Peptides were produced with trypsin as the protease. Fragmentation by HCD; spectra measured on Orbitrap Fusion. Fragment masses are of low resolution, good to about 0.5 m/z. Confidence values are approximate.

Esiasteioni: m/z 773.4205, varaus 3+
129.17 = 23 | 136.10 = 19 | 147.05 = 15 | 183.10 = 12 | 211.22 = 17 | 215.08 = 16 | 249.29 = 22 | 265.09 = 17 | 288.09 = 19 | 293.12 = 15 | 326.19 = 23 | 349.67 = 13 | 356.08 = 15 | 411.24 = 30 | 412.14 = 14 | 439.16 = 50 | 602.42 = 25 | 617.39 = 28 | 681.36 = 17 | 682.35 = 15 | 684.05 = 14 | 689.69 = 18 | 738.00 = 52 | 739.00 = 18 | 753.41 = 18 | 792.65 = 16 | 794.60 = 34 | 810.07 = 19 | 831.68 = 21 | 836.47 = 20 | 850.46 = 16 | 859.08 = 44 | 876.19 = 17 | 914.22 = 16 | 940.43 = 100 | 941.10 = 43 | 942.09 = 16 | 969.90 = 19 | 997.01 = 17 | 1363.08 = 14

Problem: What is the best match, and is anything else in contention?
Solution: [Gln->pyro-Glu]-QDVIYELIQTELHHVRTLK [99%]

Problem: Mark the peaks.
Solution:
m/z 147.05: y(1)
m/z 753.41: y(6)
m/z 617.39: y(10)^2
m/z 681.36: y(11)^2
m/z 738.00: y(12)^2
m/z 794.60: y(13)^2
m/z 859.08: y(14)^2
m/z 940.43: y(15)^2
m/z 997.01: y(16)^2
m/z 326.19: b(3)
m/z 439.16: b(4)
m/z 602.42: b(5)
m/z 129.17: y(1)-H2O
m/z 411.24: a(4)
m/z 136.10: Imm-Y